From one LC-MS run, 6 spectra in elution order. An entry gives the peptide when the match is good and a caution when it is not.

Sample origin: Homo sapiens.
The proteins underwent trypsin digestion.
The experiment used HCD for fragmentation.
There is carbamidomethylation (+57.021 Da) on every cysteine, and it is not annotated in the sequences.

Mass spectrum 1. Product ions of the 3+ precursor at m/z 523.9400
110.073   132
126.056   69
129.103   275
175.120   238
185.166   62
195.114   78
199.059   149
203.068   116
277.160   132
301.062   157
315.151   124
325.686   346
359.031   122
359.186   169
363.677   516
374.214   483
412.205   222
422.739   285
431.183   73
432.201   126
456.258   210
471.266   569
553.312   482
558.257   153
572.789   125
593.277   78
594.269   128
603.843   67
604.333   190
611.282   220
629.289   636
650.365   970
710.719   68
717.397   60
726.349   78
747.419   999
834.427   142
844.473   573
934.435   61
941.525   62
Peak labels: y_1 +R at 175.120, y_4 +PPS at 456.258, y_5 +P at 553.312, y_5²⁺ at 277.160, y_6 +P at 650.365, y_6²⁺ at 325.686, y_7 +P at 747.419, y_7²⁺ at 374.214, y_8 +P at 844.473, y_8²⁺ at 422.739, y_9 +P at 941.525, y_9²⁺ at 471.266, b_6 at 558.257, b_7 +A at 629.289, b_8 +P at 726.349, b_7-H2O at 611.282, PP internal at 195.114
Candidate: PSASSQAPPPPPPPSR
Confidence: 0.99
Calculated monoisotopic mass: 1568.7947 Da
Share of listed intensity explained: 67%
Protein match: WAS/WASL-interacting protein family member 1 (WIPF1, O43516)
Stretches of unproven order: P1-Q6, P13-S15

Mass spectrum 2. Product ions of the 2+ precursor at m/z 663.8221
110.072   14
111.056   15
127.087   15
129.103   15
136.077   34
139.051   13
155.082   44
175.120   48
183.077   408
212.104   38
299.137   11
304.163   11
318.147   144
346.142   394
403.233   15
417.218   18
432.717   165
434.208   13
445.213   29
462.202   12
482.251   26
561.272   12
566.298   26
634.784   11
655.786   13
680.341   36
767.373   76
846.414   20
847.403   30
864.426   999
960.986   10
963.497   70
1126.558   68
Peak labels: y_1 +R at 175.120, y_2 +E at 304.163, y_3 +V at 403.233, y_4 +Y at 566.298, y_5 +N at 680.341, y_6 +S at 767.373, y_7 +P at 864.426, y_7²⁺ at 432.717, y_8 +V at 963.497, y_8²⁺ at 482.251, y_9 +Y at 1126.558, y_7-H2O at 846.414, y_7-NH3 at 847.403, b_2-H2O at 183.077, b_3-H2O at 346.142, b_4-H2O at 445.213, PSN internal at 299.137, GYVP internal at 417.218, PSNY internal at 462.202, PSNYV internal at 561.272, imm(Y) at 136.077
Candidate: [Acetyl]-TGYVPSNYVER
Confidence: 0.99
Calculated monoisotopic mass: 1325.6252 Da
Share of listed intensity explained: 88%
Protein match: Cytoplasmic protein NCK2 (NCK2, O43639)
Stretches of unproven order: T1-G2

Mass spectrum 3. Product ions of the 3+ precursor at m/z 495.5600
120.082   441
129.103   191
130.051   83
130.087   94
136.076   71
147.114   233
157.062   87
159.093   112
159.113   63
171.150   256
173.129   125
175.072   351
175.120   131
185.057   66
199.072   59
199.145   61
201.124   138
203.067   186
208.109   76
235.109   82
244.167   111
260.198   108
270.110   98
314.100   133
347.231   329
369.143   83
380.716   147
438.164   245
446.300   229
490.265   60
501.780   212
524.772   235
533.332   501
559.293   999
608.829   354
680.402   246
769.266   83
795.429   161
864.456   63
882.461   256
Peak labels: y_1 +K at 147.114, y_2 +L at 260.198, y_3 +S at 347.231, y_4 +V at 446.300, y_5 +S at 533.332, y_6 +F at 680.402, y_7 +D at 795.429, y_8 +S at 882.461, y_9²⁺ +P at 490.265, b_2 +DS at 203.067, y_1-H2O at 129.103, y_1-NH3 at 130.087, y_8-H2O at 864.456, y_10-H2O²⁺ at 524.772, b_2-H2O at 185.057, b_3-H2O at 314.100, a_2 at 175.072, SL-CO internal at 173.129, SL internal at 201.124, FS internal at 235.109, imm(F) at 120.082
Candidate: DSESSPSDFSVSLK
Confidence: 0.90
Calculated monoisotopic mass: 1483.6678 Da
Share of listed intensity explained: 56%
Protein match: Cytoplasmic protein NCK2 (NCK2, O43639)
Stretches of unproven order: D1-S2, E3-S5

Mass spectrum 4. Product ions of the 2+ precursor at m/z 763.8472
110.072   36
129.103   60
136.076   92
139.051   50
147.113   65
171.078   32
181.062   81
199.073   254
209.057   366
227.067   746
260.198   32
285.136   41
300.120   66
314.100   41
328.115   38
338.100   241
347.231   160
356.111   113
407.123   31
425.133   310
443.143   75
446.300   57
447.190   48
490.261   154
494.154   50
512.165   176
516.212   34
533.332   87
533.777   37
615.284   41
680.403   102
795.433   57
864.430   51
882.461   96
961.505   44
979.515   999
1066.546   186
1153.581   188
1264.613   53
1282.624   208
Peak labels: y_1 +K at 147.113, y_2 +L at 260.198, y_3 +S at 347.231, y_4 +V at 446.300, y_5 +S at 533.332, y_6 +F at 680.403, y_7 +D at 795.433, y_8 +S at 882.461, y_9 +P at 979.515, y_9²⁺ at 490.261, y_10 +S at 1066.546, y_10²⁺ at 533.777, y_11 +S at 1153.581, y_12 +E at 1282.624, y_1-H2O at 129.103, y_9-H2O at 961.505, y_12-H2O at 1264.613, b_2-H2O at 227.067, b_3-H2O at 356.111, b_4-H2O at 443.143, PSD internal at 300.120, PSDF internal at 447.190
Candidate: [Acetyl]-DSESSPSDFSVSLK
Confidence: 0.99
Calculated monoisotopic mass: 1525.6784 Da
Share of listed intensity explained: 65%
Protein match: Cytoplasmic protein NCK2 (NCK2, O43639)
Stretches of unproven order: D1-S2

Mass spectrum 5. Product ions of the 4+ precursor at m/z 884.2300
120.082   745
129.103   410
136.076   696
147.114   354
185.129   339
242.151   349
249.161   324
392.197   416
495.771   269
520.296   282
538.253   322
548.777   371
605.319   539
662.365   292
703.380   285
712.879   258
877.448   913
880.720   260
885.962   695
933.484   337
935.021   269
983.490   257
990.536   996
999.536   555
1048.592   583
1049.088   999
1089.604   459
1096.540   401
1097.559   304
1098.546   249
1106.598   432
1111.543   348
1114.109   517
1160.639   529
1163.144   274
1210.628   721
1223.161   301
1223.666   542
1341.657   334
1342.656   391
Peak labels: y_1 +K at 147.114, y_3 +NM at 392.197, y_4 +K at 520.296, y_7 +DEL at 877.448, y_8 +L at 990.536, y_8²⁺ at 495.771, y_9 +V at 1089.604, y_10 +A at 1160.639, y_17²⁺ at 999.536, y_19²⁺ +TL at 1106.598, y_20²⁺ +I at 1163.144, b_8 at 933.484, b_9 +Y at 1096.540, b_9²⁺ at 548.777, b_10²⁺ +L at 605.319, b_16²⁺ at 935.021, b_18²⁺ +IN at 1048.592, b_19²⁺ +M at 1114.109, b_21²⁺ +FA at 1223.161, y_1-H2O at 129.103, b_12-H2O²⁺ at 703.380, imm(F) at 120.082, imm(Y) at 136.076, b_18²⁺ iso1 at 1049.088, b_21²⁺ iso1 at 1223.666
Candidate: RKDFVSEAYLITLGKFINMFAVLDELKNMK
Confidence: 0.50
Other contenders: RKDFVSEAYLLTLGKFINMFAVLDELKNMK, 0.50

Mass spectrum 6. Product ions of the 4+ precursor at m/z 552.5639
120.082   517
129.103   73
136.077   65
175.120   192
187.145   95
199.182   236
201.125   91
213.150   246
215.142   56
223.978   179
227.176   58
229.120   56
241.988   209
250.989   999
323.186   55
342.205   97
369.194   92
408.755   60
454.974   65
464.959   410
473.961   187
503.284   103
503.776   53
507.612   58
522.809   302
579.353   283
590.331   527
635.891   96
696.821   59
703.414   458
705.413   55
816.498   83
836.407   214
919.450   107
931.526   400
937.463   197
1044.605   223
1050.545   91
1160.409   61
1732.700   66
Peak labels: y_1 +R at 175.120, y_5 at 590.331, y_6 +L at 703.414, y_7 +I at 816.498, y_7²⁺ at 408.755, y_8 +D at 931.526, y_9 +I at 1044.605, y_9²⁺ at 522.809, y_10²⁺ +I at 579.353, y_11²⁺ +L at 635.891, b_7 at 836.407, b_8 +T at 937.463, b_9 +L at 1050.545, b_8-H2O at 919.450, TL-CO internal at 187.145, LI-CO internal at 199.182, LS internal at 201.125, TL internal at 215.142, LI internal at 227.176, ID internal at 229.120, IID internal at 342.205, imm(F) at 120.082
Candidate: FNAREFATLIIDILSEAKR
Confidence: 0.99
Calculated monoisotopic mass: 2206.2110 Da
Share of listed intensity explained: 59%
Protein match: ARF GTPase-activating protein GIT1 (GIT1, Q9Y2X7)
Stretches of unproven order: F1-A7, S15-K18